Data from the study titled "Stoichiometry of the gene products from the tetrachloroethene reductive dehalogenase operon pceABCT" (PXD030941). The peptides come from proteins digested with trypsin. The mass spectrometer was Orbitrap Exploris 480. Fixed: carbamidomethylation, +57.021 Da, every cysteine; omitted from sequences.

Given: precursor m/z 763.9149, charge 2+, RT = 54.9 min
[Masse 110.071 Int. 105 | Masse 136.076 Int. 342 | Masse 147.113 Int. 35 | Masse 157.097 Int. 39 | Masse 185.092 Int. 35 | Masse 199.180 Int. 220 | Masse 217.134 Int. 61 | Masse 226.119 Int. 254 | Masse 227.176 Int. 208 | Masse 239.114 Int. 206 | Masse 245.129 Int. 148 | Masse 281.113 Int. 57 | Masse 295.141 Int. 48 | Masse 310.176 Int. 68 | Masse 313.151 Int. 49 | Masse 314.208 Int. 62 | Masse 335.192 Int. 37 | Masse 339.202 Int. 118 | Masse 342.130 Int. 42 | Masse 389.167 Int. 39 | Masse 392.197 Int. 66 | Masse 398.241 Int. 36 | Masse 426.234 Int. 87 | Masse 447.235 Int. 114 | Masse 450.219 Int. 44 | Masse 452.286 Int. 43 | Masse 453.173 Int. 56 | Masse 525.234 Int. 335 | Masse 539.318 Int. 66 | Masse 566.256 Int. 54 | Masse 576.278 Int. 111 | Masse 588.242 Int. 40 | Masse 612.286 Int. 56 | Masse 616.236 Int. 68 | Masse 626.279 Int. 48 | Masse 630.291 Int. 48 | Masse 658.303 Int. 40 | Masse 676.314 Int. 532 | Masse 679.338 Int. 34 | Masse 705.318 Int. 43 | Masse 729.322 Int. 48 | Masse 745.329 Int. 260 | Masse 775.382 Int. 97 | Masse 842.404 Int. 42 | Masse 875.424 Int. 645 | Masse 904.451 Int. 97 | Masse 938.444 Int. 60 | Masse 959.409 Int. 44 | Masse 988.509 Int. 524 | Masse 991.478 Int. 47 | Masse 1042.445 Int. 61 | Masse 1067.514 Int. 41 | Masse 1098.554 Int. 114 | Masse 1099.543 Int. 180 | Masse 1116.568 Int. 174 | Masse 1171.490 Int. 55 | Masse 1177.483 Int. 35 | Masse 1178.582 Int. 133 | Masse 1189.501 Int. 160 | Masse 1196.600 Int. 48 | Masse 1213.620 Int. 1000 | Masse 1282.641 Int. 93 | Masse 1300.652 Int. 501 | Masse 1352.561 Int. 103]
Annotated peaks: [(147.113, "y1"), (310.176, "y2"), (447.235, "y3"), (576.278, "y4"), (705.318, "y5"), (875.424, "y7"), (988.509, "y8"), (1116.568, "y9"), (1213.620, "y10"), (1300.652, "y11"), (227.176, "b2"), (314.208, "b3"), (539.318, "b5"), (1098.554, "y9-H2O"), (1099.543, "y9-NH3"), (1196.600, "y10-NH3"), (1282.641, "y11-H2O"), (199.180, "a2"), (157.097, "internal-SP-CO"), (185.092, "internal-SP"), (226.119, "internal-PQ"), (295.141, "internal-SPQ-H2O"), (313.151, "internal-SPQ"), (339.202, "internal-PQI"), (426.234, "internal-LSPQ"), (452.286, "internal-PQII"), (453.173, "internal-GEEH"), (110.071, "immonium H"), (136.076, "immonium Y")]
Interpretation: ILSPQIIGEEHYK - 50% or ILSPQILGEEHYK - 50%
Leucine and isoleucine cannot be told apart here.